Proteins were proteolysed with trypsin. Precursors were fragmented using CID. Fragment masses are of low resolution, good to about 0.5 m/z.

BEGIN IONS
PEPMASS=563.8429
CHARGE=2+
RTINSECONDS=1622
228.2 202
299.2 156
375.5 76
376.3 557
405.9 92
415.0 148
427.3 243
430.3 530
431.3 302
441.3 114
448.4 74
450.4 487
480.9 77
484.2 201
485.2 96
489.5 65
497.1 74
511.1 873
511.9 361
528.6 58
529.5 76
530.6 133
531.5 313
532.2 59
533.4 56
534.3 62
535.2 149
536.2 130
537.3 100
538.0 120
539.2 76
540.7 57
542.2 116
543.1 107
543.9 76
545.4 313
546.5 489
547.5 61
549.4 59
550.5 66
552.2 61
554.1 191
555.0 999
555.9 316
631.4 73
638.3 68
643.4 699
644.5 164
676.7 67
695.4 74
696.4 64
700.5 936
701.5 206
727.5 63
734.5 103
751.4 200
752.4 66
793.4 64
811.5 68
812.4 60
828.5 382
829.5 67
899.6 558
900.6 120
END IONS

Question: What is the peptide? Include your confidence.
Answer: VQAQGPGLK(tmt)
Chance of being right: 0.99

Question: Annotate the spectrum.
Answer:
mz,ion
228.2,b2
299.2,b3
376.3,y1
415.0,y6(2+)
427.3,b4
450.4,y7(2+)
484.2,b5
489.5,y2
546.5,y3
547.5,y3 isotope
555.0,precursor-18(2+)
638.3,b7
643.4,y4
644.5,y4 isotope
700.5,y5
701.5,y5 isotope
751.4,b8
752.4,b8 isotope
811.5,y6-17
828.5,y6
829.5,y6 isotope
899.6,y7
900.6,y7 isotope